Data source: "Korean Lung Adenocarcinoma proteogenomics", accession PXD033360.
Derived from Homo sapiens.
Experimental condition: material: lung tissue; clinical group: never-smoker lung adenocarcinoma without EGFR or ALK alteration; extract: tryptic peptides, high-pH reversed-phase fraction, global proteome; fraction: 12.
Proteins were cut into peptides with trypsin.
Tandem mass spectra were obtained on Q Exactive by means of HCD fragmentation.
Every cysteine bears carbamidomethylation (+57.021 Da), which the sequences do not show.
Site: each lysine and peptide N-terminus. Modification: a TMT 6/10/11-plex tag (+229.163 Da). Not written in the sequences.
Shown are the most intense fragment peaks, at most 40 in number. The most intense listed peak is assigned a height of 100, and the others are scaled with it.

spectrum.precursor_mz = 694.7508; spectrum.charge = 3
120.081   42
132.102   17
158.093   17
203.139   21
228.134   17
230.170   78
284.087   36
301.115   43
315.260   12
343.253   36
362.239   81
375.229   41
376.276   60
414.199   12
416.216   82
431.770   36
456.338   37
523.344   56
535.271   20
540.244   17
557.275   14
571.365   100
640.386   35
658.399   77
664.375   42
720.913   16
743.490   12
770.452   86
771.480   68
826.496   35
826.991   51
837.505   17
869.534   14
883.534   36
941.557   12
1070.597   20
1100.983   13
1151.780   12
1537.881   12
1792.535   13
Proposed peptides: {"LLDSLPSDTRLVLLNAI": 0.99}
Modifications: only the fixed ones; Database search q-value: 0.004; Observed mass: 2081.231 Da; Peptide ends: one end was not made by the enzyme
Peak annotations: y1 132.102 | y2 203.139 | b1 343.253 | b2 456.338 | b3 571.365 | b4 658.399 | b5 771.480 | b8 1070.597 | b10²⁺ 664.375 | b11²⁺ 720.913 | b12²⁺ 770.452 | b13²⁺ 826.991 | b14²⁺ 883.534 | b4-H2O 640.386 | a1 315.260 | a5 743.490 | int. LN 228.134 | intact tag 230.170